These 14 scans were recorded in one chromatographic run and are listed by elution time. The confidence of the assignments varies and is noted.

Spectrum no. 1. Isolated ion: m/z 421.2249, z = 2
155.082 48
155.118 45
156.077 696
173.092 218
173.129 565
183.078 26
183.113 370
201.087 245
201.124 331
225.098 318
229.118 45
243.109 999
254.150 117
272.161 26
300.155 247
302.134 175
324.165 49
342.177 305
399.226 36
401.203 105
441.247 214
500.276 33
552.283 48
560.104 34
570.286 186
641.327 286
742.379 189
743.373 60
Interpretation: VTAEVVSH - 99%
Elemental formula: C36H60N10O13
Intensity explained: 98%
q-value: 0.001
Peak identities: 156.077 -> y1+ +H | 243.109 -> y2+ +S | 342.177 -> y3+ +V | 441.247 -> y4+ +V | 570.286 -> y5+ +E | 641.327 -> y6+ +A | 742.379 -> y7+ +T | 201.124 -> b2+ +VT | 272.161 -> b3+ +A | 401.203 -> b4+ +E | 500.276 -> b5+ +V | 225.098 -> y2-H2O+ | 324.165 -> y3-H2O+ | 552.283 -> y5-H2O+ | 183.113 -> b2-H2O+ | 254.150 -> b3-H2O+ | 173.129 -> a2+ | 155.082 -> int TA-H2O | 173.092 -> int TA | 183.078 -> int AE-H2O | 201.087 -> int AE | 229.118 -> int EV | 300.155 -> int AEV | 302.134 -> int TAE | 399.226 -> int AEVV

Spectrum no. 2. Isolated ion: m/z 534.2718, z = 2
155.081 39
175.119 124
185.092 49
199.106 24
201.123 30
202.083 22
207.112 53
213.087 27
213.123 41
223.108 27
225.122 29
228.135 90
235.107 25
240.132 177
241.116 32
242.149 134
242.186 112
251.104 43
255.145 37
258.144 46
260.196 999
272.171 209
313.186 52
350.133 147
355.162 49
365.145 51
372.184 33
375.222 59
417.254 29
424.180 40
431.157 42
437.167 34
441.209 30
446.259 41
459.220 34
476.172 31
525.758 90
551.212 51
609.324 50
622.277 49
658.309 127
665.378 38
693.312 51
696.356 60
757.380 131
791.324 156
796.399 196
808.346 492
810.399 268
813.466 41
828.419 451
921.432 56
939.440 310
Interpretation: KENSYADIK - 99%
Elemental formula: C46H74N12O17
Intensity explained: 64%
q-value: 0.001
Peak identities: 260.196 -> y2+ +IK | 375.222 -> y3+ +D | 446.259 -> y4+ +A | 609.324 -> y5+ +Y | 696.356 -> y6+ +S | 810.399 -> y7+ +N | 939.440 -> y8+ +E | 258.144 -> b2+ +KE | 372.184 -> b3+ +N | 459.220 -> b4+ +S | 622.277 -> b5+ +Y | 693.312 -> b6+ +A | 808.346 -> b7+ +D | 921.432 -> b8+ +I | 242.186 -> y2-H2O+ | 240.132 -> b2-H2O+ | 241.116 -> b2-NH3+ | 355.162 -> b3-NH3+ | 441.209 -> b4-H2O+ | 791.324 -> b7-NH3+ | 525.758 -> precursor-NH3++ | 202.083 -> int NS | 207.112 -> int YA-CO | 223.108 -> int SY-CO | 235.107 -> int YA | 251.104 -> int SY | 350.133 -> int YAD | 365.145 -> int NSY | 437.167 -> int SYAD

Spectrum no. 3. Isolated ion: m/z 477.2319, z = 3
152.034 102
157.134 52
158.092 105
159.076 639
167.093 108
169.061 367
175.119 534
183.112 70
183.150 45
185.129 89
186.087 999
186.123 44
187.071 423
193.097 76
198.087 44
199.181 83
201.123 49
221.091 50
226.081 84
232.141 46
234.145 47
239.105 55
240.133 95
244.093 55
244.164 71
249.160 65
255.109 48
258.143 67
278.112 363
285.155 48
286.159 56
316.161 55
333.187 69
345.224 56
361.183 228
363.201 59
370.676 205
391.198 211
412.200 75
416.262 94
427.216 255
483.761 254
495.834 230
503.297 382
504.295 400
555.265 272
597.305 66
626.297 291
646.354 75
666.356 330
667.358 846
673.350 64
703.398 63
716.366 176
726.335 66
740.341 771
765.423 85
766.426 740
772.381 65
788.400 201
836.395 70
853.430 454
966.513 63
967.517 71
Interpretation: GEGGYLINAH[+57.0215]GER - 75%
Peak identities: 175.119 -> y1+ +R | 361.183 -> y3+ +GE | 555.265 -> y4+ +H[+57.0215] | 626.297 -> y5+ +A | 740.341 -> y6+ +N | 370.676 -> y6++ | 853.430 -> y7+ +I | 427.216 -> y7++ | 966.513 -> y8+ +L | 483.761 -> y8++ | 187.071 -> b2+ +GE | 244.093 -> b3+ +G | 158.092 -> y1-NH3+ | 836.395 -> y7-NH3+ | 169.061 -> b2-H2O+ | 226.081 -> b3-H2O+ | 159.076 -> a2+ | 186.087 -> int NA | 193.097 -> int GY-CO | 221.091 -> int GY | 278.112 -> int GGY | 391.198 -> int GGYL | 967.517 -> y8+ isotope

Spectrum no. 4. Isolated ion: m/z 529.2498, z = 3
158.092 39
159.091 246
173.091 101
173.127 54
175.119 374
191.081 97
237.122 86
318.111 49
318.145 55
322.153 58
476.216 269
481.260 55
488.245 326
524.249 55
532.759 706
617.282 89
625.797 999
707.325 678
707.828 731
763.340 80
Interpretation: ATYWLGQGAQPSER, carrying a sodium ion in place of a proton (+21.982 Da) at an undetermined site - 40%
Peak identities: 175.119 -> y1+ +R | 476.216 -> y9++ | 532.759 -> y10++ +L | 625.797 -> y11++ +W | 707.325 -> y12++ +Y | 173.091 -> b2+ +AT | 158.092 -> y1-NH3+ | 524.249 -> y10-NH3++ | 617.282 -> y11-NH3++ | 318.145 -> b3-H2O+ | 159.091 -> imm(W) | 707.828 -> y12++ isotope

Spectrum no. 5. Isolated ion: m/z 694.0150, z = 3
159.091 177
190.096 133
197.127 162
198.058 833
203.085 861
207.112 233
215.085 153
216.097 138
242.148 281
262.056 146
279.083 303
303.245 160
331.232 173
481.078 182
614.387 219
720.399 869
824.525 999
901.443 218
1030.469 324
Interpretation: MM[+15.9949]FNTPC[+57.0215]ETKPISPVLAK - 70%; M[+15.9949]MFNTPC[+57.0215]ETKPISPVLAK - 20%
Peak identities, assuming the first: 331.232 -> y3+ +LAK | 614.387 -> y6+ +SPV | 824.525 -> y8+ +PI | 720.399 -> y13++ | 279.083 -> b2+ +MM[+15.9949] | 215.085 -> b2-CH4SO+

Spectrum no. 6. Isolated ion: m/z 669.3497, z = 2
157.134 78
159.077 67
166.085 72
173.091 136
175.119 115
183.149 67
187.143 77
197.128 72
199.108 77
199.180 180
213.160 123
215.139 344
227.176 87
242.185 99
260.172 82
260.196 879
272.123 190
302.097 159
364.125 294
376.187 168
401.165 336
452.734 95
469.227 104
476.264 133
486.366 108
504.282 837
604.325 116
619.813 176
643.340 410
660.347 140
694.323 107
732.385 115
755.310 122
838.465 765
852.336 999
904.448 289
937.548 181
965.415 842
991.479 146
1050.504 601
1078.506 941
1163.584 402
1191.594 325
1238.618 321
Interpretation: VGDEVGTGDLILK, carrying a sodium ion in place of a proton (+21.982 Da) at an undetermined site - 90%
Peak identities: 260.196 -> y2+ +LK | 486.366 -> y4+ +LI | 838.465 -> y8+ | 937.548 -> y9+ +V | 1238.618 -> y12+ +GDE | 619.813 -> y12++ | 272.123 -> b3+ +VGD | 401.165 -> b4+ +E | 852.336 -> b9+ | 965.415 -> b10+ +L | 1078.506 -> b11+ +I | 1191.594 -> b12+ +L | 242.185 -> y2-H2O+ | 1163.584 -> y11-H2O+ | 1050.504 -> a11+ | 660.347 -> precursor-H2O++ | 159.077 -> int GT | 199.180 -> int LI-CO | 227.176 -> int LI | 302.097 -> int GDE

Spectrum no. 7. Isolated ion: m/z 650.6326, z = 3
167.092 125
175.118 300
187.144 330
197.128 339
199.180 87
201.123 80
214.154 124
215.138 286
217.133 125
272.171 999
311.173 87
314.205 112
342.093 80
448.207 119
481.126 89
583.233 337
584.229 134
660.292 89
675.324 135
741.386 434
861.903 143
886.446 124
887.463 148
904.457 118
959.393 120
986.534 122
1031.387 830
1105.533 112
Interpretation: QLEDDPFSNYASLH[+57.0215]EK - 35%
Peak identities: 741.386 -> y6+ | 904.457 -> y7+ +Y | 1105.533 -> y9+ +SN | 675.324 -> y11++ +PF | 886.446 -> y7-H2O+ | 583.233 -> b5-H2O+ | 584.229 -> b5-NH3+ | 214.154 -> a2+

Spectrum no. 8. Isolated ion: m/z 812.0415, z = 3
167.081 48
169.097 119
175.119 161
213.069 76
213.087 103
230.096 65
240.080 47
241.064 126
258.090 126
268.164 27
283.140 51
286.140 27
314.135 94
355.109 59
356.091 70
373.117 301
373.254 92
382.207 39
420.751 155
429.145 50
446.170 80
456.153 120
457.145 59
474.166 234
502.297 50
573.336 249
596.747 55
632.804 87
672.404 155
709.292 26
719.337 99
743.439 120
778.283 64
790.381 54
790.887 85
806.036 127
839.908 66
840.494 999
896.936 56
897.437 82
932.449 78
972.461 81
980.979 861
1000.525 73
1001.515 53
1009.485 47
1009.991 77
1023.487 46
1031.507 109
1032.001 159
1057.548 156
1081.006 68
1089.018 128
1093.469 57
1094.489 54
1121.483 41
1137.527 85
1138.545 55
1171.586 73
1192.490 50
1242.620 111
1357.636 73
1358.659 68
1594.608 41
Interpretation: C[+57.0215]PDTPANVTVDANGC[+57.0215]PAVAEVVR plus a sodium ion in place of a proton (+21.982 Da), site not determined - 90%
Peak identities: 175.119 -> y1+ +R | 373.254 -> y3+ +VV | 502.297 -> y4+ +E | 573.336 -> y5+ +A | 672.404 -> y6+ +V | 743.439 -> y7+ +A | 840.494 -> y8+ +P | 420.751 -> y8++ | 1000.525 -> y9+ +C[+57.0215] | 1057.548 -> y10+ +G | 1171.586 -> y11+ +N | 1242.620 -> y12+ +A | 790.381 -> y15++ +TVD[+21.9819] | 839.908 -> y16++ +V | 896.936 -> y17++ +N | 932.449 -> y18++ +A | 980.979 -> y19++ +P | 1031.507 -> y20++ +T | 1089.018 -> y21++ +D | 258.090 -> b2+ +C[+57.0215]P | 373.117 -> b3+ +D | 474.166 -> b4+ +T | 1192.490 -> b11+ | 1594.608 -> b15+ | 972.461 -> y19-NH3++ | 240.080 -> b2-H2O+ | 355.109 -> b3-H2O+ | 456.153 -> b4-H2O+ | 230.096 -> a2+ | 446.170 -> a4+ | 806.036 -> precursor-H2O+++ | 169.097 -> int PA | 213.087 -> int PD | 268.164 -> int PAV | 283.140 -> int PAN | 314.135 -> int PDT | 382.207 -> int PANV | 790.887 -> y15++ isotope | 897.437 -> y17++ isotope | 1032.001 -> y20++ isotope

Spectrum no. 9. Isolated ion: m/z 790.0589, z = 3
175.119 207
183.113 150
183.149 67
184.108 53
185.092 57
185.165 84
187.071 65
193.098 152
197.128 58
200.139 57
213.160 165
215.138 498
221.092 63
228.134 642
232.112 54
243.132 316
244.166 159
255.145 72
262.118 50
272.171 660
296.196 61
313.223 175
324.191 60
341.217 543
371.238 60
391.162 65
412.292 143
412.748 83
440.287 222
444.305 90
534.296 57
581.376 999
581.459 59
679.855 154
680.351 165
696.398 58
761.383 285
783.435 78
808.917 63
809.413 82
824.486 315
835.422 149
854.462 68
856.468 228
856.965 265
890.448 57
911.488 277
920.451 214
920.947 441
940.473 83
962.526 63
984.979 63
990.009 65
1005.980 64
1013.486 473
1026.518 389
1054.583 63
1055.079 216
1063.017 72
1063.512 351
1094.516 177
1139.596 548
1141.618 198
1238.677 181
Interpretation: ELVGEGNFYSGINEGELDRLR via the M+1 peak - 90%
Elemental formula: C102H159N29O36
Intensity explained: 28%
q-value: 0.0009
Peak identities: 175.119 -> y1+ +R | 444.305 -> y3+ +RL | 679.855 -> y12++ | 761.383 -> y13++ +Y | 920.451 -> y16++ +GNF | 984.979 -> y17++ +E | 1013.486 -> y18++ +G | 1063.017 -> y19++ +V | 243.132 -> b2+ +EL | 324.191 -> b3-H2O+ | 215.138 -> a2+ | 680.351 -> y12++ isotope | 920.947 -> y16++ isotope | 1063.512 -> y19++ isotope

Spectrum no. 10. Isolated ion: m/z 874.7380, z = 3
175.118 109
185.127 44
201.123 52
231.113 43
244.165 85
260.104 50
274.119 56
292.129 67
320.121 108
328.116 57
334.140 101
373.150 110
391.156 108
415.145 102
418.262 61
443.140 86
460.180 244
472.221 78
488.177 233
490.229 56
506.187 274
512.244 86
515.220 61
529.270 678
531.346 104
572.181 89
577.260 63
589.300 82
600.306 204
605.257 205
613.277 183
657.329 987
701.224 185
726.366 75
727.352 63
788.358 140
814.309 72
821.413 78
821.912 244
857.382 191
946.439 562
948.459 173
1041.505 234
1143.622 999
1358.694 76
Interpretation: SLSMAVGSLP[+15.9949]DDDEEIASMGAPGAER via the M+1 peak - 50%; SLSM[+15.9949]AVGSLPDDDEEIASMGAPGAER via the M+1 peak - 30%; SLSMAVGSLPDDDEEIASM[+15.9949]GAPGAER via the M+1 peak - 5%
Peak identities, assuming the first: 175.118 -> y1+ +R | 529.270 -> y5+ | 600.306 -> y6+ +A | 657.329 -> y7+ +G | 788.358 -> y8+ +M | 946.439 -> y10+ +AS | 201.123 -> b2+ +SL | 490.229 -> b5+ +SMA | 589.300 -> b6+ +V | 512.244 -> y5-NH3+ | 857.382 -> y9-H2O+ | 1041.505 -> y11-H2O+ | 472.221 -> b5-H2O+ | 185.127 -> int IA | 260.104 -> int MGA

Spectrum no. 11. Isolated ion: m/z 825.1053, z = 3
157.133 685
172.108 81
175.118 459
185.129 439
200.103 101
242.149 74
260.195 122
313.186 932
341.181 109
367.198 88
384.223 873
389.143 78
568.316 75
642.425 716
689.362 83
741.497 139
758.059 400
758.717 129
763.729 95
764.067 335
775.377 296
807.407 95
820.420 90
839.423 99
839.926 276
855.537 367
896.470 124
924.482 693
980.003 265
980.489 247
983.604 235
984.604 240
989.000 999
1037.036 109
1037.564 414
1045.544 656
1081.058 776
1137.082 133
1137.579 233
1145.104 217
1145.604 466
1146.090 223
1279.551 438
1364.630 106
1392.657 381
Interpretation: ALQAIEGLKGDNEEQNVGIALLR and a sodium ion in place of a proton (+21.982 Da), position not fixed by the fragments - 90%
Peak identities: 175.118 -> y1+ +R | 642.425 -> y6+ | 741.497 -> y7+ +V | 855.537 -> y8+ +N | 983.604 -> y9+ +Q | 689.362 -> y12++ +NE[+21.9819]E | 775.377 -> y14++ +GD | 839.423 -> y15++ +K | 924.482 -> y17++ +GL | 989.000 -> y18++ +E | 1045.544 -> y19++ +I | 1081.058 -> y20++ +A | 1145.104 -> y21++ +Q | 763.729 -> y21+++ | 185.129 -> b2+ +AL | 313.186 -> b3+ +Q | 384.223 -> b4+ +A | 980.003 -> y18-H2O++ | 980.489 -> y18-NH3++ | 1037.036 -> y19-NH3++ | 367.198 -> b4-NH3+ | 157.133 -> a2+ | 172.108 -> int QA-CO | 200.103 -> int QA | 242.149 -> int LQ | 984.604 -> y9+ isotope | 1145.604 -> y21++ isotope

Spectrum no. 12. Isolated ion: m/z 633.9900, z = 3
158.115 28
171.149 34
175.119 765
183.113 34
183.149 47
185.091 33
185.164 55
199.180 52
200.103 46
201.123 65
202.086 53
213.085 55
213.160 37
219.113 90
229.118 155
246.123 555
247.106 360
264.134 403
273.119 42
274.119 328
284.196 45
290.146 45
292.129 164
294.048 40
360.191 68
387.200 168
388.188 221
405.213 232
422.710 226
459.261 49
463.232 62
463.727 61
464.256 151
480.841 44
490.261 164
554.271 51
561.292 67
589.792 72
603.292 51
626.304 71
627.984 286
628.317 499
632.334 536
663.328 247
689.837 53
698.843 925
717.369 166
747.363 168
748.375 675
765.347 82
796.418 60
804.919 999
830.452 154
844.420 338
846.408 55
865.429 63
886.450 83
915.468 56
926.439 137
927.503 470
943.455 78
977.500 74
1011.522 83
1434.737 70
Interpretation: no reliable match

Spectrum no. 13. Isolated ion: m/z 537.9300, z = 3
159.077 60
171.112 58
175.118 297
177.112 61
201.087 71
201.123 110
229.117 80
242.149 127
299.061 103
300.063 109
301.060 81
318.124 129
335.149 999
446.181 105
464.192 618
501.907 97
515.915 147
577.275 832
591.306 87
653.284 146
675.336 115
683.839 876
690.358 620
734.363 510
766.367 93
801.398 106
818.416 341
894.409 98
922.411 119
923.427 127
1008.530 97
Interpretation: GSTGENLLQLLEC[+57.0215]R and a sodium ion in place of a proton (+21.982 Da), position not fixed by the fragments - 90%
Peak identities: 175.118 -> y1+ +R | 335.149 -> y2+ +C[+57.0215] | 464.192 -> y3+ +E | 577.275 -> y4+ +L | 690.358 -> y5+ +L | 818.416 -> y6+ +Q | 683.839 -> y11++ | 734.363 -> y12++ +T | 318.124 -> y2-NH3+ | 446.181 -> y3-H2O+ | 159.077 -> int TG | 242.149 -> int LQ

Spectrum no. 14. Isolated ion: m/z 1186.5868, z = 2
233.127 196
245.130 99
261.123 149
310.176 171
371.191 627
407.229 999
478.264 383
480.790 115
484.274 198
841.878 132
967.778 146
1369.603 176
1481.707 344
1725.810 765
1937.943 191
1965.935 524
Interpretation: IEQLYPFPEDDLAEVLAPYK plus a sodium ion in place of a proton (+21.982 Da), site not determined - 40%
Peak identities: 310.176 -> y2+ +YK | 407.229 -> y3+ +P | 478.264 -> y4+ +A | 1481.707 -> y13+ | 371.191 -> b3+ +IEQ | 484.274 -> b4+ +L | 1965.935 -> b17+ | 1937.943 -> a17+ | 233.127 -> int YP-CO | 261.123 -> int YP

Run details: The analysed material came from Pseudomonas aeruginosa PAO1. Cell pellets lysed in HEPES/SDS, benzonase, DTT/iodoacetamide, magnetic bead (SP3-like) clean-up, trypsin digestion; C18 nanoLC 240-min gradient on Q Exactive, DDA top10 and DIA 24 m/z windows. The sample: material: cells; medium: M9 minimal medium; time: 16 h (mid-log phase). Proteolysis was carried out with trypsin. MS/MS acquired on Q Exactive.